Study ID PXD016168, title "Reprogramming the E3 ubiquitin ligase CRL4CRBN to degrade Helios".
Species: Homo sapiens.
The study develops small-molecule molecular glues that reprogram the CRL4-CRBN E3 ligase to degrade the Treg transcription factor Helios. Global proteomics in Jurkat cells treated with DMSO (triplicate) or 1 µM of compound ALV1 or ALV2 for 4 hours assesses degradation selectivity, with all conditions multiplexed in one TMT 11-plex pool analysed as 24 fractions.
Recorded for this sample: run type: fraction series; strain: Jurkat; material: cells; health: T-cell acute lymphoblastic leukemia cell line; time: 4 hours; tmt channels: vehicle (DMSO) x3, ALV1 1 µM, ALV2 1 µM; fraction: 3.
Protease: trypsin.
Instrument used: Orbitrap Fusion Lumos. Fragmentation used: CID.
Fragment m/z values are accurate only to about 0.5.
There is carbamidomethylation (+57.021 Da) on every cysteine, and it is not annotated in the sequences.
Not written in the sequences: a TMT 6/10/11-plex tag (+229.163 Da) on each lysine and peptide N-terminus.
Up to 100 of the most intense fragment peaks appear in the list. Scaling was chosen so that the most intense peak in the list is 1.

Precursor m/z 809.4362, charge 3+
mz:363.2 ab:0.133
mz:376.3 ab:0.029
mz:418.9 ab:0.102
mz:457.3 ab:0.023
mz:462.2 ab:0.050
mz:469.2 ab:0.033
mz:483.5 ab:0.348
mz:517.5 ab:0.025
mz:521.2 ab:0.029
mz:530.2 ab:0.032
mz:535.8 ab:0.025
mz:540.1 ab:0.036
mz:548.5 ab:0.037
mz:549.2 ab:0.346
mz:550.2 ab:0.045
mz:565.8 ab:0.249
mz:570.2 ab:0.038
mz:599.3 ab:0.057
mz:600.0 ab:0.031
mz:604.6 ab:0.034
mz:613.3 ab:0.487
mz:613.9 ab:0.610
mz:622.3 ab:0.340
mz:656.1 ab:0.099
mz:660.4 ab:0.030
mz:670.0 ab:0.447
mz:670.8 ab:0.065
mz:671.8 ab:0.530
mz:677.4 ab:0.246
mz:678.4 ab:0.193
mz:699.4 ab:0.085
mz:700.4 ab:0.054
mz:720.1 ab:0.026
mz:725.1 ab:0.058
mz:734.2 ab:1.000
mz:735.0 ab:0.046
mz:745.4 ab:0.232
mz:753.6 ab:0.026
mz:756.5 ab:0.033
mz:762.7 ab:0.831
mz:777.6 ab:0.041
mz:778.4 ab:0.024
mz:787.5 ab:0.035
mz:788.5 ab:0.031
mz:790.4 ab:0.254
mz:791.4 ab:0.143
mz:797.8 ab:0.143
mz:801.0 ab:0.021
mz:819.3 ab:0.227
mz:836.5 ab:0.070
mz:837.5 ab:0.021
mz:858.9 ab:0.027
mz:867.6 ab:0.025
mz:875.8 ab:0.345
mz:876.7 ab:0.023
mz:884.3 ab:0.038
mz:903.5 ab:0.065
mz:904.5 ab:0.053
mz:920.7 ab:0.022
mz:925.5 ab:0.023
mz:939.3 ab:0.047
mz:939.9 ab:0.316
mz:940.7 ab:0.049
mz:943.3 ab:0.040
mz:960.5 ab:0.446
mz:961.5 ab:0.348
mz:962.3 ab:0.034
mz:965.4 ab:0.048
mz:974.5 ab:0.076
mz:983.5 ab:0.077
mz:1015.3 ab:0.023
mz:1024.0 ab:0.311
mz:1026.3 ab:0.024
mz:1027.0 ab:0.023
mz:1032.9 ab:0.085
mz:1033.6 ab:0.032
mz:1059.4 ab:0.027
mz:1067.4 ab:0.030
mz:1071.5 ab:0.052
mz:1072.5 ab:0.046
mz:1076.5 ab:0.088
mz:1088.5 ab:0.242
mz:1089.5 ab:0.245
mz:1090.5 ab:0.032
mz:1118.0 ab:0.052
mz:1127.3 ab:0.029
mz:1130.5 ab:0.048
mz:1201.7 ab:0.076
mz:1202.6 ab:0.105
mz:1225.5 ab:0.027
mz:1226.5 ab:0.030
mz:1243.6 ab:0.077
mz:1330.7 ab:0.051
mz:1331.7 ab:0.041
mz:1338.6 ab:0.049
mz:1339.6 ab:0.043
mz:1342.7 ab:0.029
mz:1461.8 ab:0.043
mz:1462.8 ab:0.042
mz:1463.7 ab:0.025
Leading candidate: QVLEHEMEIQGLLQSVSTR - 99%
Mods: only the fixed ones | Monoisotopic mass: 2425.2838 Da | Precursor error: +1.2 ppm | Matched intensity: 61% | Bond coverage: 15 of 18 | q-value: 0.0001 | Protein: Myomegalin (PDE4DIP, Q5VU43) | Protein's organism: Homo sapiens | Residues the ladder does not order: Q1-V2, L3-E4, T18-R19
Peak labels:
y3	363.2
b5++	418.9
b2	457.3
y4	462.2
b6++	483.5
y5	549.2
y5 isotope	550.2
b8++	613.3
b9++	670.0
y6	677.4
b4	699.4
b10++	734.2
b11++	762.7
y7	790.4
y7 isotope	791.4
b12++ or b5-NH3	819.3
b5	836.5
b5 isotope	837.5
b13++	875.8
y8	903.5
b14++	939.9
y9	960.5
y9 isotope	961.5
b6	965.4
b16-H2O++ or b16-NH3++	1024.0
b16++	1032.9
b17++	1076.5
y10	1088.5
y11	1201.7
y12	1330.7
y12 isotope	1331.7
b9	1338.6
b9 isotope	1339.6
y13	1461.8
y13 isotope	1462.8